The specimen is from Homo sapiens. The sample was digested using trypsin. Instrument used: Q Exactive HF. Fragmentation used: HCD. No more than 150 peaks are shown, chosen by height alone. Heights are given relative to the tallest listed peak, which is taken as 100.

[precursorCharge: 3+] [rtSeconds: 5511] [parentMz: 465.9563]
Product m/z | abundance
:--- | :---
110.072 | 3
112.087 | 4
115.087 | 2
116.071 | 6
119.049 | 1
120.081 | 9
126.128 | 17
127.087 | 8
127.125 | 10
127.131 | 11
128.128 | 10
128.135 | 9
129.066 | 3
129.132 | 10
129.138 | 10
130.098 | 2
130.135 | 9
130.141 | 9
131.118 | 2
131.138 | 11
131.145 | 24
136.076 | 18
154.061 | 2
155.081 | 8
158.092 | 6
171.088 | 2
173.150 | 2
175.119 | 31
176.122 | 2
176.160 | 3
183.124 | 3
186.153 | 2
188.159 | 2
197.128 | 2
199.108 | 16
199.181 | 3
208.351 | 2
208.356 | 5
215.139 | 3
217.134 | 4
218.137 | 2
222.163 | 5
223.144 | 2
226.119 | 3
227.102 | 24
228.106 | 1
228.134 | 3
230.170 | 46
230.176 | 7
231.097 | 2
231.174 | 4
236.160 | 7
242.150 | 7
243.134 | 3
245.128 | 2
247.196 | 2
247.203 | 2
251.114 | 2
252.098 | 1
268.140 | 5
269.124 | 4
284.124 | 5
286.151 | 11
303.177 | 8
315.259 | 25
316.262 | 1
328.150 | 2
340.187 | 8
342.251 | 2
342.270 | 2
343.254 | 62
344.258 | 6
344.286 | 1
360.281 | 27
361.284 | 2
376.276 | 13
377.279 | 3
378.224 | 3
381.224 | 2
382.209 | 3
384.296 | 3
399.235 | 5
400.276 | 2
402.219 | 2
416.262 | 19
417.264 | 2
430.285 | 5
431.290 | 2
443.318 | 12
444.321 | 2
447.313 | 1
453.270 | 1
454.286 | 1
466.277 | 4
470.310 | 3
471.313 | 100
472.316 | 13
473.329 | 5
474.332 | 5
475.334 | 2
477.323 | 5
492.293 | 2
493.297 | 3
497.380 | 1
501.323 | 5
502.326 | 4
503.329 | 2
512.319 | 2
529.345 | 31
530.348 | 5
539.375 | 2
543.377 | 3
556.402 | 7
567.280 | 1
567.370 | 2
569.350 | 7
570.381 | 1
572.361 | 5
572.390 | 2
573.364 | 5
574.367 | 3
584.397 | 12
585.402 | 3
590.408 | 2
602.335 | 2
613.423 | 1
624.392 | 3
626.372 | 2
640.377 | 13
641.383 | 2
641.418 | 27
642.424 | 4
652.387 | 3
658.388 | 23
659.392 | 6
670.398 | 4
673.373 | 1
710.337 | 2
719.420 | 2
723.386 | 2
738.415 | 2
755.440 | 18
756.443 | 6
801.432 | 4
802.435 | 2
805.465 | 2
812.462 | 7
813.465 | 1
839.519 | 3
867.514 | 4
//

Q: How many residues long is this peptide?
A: It has 10 residues.

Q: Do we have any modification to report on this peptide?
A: Yes, the peptide has a TMT 6/10/11-plex tag on the N-terminus.

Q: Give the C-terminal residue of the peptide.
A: Arginine, symbol R.

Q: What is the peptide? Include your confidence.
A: [TMT6plex]-LQLGPEILQR
Match confidence: 0.99

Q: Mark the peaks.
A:
b2+ 471.313
b1+ 343.254
intact tag 230.170
y4+ 529.345
y1+ 175.119
b4+ 641.418
a1+ 315.259
PE internal 227.102
tag reporter 131.145
y5+ 658.388
y3+ 416.262
y6+ 755.440
tag reporter 126.128
PE-CO internal 199.108
y5-H2O+ 640.377
b2+ iso1 472.316
b3+ 584.397
a2+ 443.318
tag reporter 127.131
y2-NH3+ 286.151
tag reporter 131.138
tag reporter 129.132
tag reporter 129.138
tag reporter 127.125
tag reporter 128.128
tag reporter 130.141
tag reporter 130.135
tag reporter 128.135
PEI internal 340.187
GP-CO internal 127.087
y2+ 303.177
GP internal 155.081
y7+ 812.462
a3+ 556.402
QL internal 242.150
y5+ iso1 659.392
y1-NH3+ 158.092
b1+ iso1 344.258
y6+ iso1 756.443
GPE internal 284.124
y4+ iso1 530.348
y3-NH3+ 399.235
b4+ iso1 642.424
R-NH3 immonium 112.087
intact tag iso1 231.174
b6+ 867.514
EI-CO internal 215.139
EI internal 243.134
b4-NH3+ 624.392
a6+ 839.519
y6++ 378.224
b3+ iso1 585.402
y3+ iso1 417.264
a2+ iso1 444.321
y4-NH3+ 512.319
y5-H2O+ iso1 641.383
y1+ iso1 176.122
y6-NH3+ 738.415
b3-NH3+ 567.370
y7+ iso1 813.465
a1+ iso1 316.262
b2-NH3+ 454.286
PE internal iso1 228.106
a4+ 613.423
PEIL internal 453.270

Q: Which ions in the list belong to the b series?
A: b1, b2, b3, b4 and b6.